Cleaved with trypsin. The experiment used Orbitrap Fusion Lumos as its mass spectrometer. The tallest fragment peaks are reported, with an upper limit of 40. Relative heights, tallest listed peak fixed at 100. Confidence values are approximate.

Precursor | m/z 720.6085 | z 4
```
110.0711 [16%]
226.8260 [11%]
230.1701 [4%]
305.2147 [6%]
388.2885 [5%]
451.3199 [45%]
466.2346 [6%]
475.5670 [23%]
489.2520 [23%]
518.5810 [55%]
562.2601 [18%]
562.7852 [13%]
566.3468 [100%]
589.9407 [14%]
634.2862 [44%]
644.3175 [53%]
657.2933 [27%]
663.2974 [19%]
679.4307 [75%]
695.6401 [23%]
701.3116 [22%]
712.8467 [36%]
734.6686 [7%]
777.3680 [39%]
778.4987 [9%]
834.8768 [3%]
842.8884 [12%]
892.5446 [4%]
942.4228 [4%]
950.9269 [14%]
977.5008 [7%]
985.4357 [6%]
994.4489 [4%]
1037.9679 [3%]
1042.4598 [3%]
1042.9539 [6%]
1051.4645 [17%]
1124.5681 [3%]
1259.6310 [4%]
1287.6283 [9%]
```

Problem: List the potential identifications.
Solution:
- (+304.21)-TREGNDFYHEMTDSNVIDK(+304.21) - 99%

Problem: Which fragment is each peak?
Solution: 110.0711 (imm H) | 305.2147 (tag ion) | 451.3199 (y_1) | 475.5670 (b_9(3+)) | 489.2520 (b_6(2+)) | 518.5810 (b_10(3+)) | 562.2601 (b_11(3+)) | 562.7852 (b_7(2+)) | 566.3468 (y_2) | 634.2862 (b_13(3+)) | 644.3175 (b_8(2+)) | 663.2974 (b_14(3+)) | 679.4307 (y_3) | 701.3116 (b_15(3+)) | 712.8467 (b_9(2+)) | 777.3680 (b_10(2+)) | 778.4987 (y_4) | 842.8884 (b_11(2+)) | 892.5446 (y_5) | 950.9269 (b_13(2+)) | 977.5008 (b_6) | 985.4357 (b_14-H2O(2+)) | 994.4489 (b_14(2+)) | 1042.4598 (b_15-H2O(2+)) | 1042.9539 (b_15-NH3(2+)) | 1051.4645 (b_15(2+)) | 1124.5681 (b_7) | 1259.6310 (a_8) | 1287.6283 (b_8)

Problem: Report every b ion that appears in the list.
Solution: b6, b7, b8, b9, b10, b11, b13, b14 and b15.